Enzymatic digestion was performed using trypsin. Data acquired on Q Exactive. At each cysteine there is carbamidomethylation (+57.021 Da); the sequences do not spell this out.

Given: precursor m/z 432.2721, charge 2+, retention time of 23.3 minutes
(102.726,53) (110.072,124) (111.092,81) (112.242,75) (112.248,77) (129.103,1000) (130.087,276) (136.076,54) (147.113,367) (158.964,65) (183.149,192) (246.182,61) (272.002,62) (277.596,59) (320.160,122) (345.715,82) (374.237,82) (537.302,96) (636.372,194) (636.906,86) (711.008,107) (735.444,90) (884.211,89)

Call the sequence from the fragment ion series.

The uncharged mass of the precursor at m/z 432.2721 (2+) is 862.530 Da.

Take water plus a proton (19.018) as the start and read the y series from the C-terminus:
y1 147.113: +128.095 = K
y2 246.182: +99.069 = V
y(n) 374.237: +128.055 = a mass that would fit Q, or A + G
y(n) 537.302: +163.065 = Y
y(n) 636.372: +99.070 = V
y(n) 735.444: +99.072 = V
From the last y ion to the intact peptide (MH+): 128.09 = K

That gives KVVY[128.055]VK; these steps do not settle the rest.

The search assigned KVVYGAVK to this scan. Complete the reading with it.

The gap of 128.055 is GA, calculated 128.059.
Whole peptide: calculated 862.528 Da, measured 862.530.

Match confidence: secure, 99%
Peak annotations:
y1	147.113
y2	246.182
y4	374.237
y5	537.302
y6	636.372
y7	735.444
y1-H2O	129.103
y1-NH3	130.087
int. VYG	320.160
immonium Y	136.076